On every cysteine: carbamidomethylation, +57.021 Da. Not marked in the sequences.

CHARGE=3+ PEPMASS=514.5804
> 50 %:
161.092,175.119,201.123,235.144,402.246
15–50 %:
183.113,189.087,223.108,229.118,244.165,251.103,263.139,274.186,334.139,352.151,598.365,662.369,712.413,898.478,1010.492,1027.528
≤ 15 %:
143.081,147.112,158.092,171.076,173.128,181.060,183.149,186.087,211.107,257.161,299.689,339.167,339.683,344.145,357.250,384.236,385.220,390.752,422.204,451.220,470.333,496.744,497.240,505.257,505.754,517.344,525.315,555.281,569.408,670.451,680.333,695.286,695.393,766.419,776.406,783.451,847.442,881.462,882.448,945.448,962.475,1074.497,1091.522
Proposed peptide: TSYVEDANM(+15.99)LQVR
Probability correct: 0.99
Close rivals: none
Modifications: oxidation on M9; Calculated monoisotopic mass: 1540.7192 Da; Mass error: +0.1 ppm; Intensity explained: 72%; Bond coverage: 10 of 12; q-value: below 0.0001; Source protein: Large ribosomal subunit protein bL35 (rpmI, Q6MMK4); Residues: 46-58; Neutral mass: 1540.719 Da; Residues the ladder does not order: T1-S2, M9-L10
Interpreted peaks: 402.246: y3, 235.144: int(YV-CO), 175.119: y1, 201.123: int(VE-CO), 161.092: a2, 274.186: y2, 334.139: b3-H2O, 189.087: b2, 352.151: b3, 598.365: y5-CH4SO, 712.413: y6-CH4SO, 223.108: int(SY-CO), 662.369: y5, 263.139: int(YV), 898.478: y8-CH4SO, 229.118: int(VE), 251.103: int(SY), 385.220: y3-NH3, 1091.522: y9, 783.451: y7-CH4SO, 776.406: y6, 344.145: int(VED), 384.236: y3-H2O, 451.220: b4, 847.442: y7, 945.448: y8-NH3, 695.286: b6, 158.092: y1-NH3, 1074.497: y9-NH3, 171.076: b2-H2O, 962.475: y8, 257.161: y2-NH3, 186.087: int(AN), 211.107: int(VE-H2O)

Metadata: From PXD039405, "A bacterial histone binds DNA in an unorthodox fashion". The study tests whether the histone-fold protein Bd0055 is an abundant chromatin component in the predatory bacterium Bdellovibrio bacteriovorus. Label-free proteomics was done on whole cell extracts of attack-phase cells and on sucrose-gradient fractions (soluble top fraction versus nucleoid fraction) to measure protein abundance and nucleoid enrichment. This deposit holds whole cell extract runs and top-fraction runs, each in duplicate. Recorded for this sample: organism: Bdellovibrio bacteriovorus; material: cells; extract: whole cell extract; method: Q Exactive, HCD, 120 min gradient. The protease used was trypsin. Fragmentation: HCD.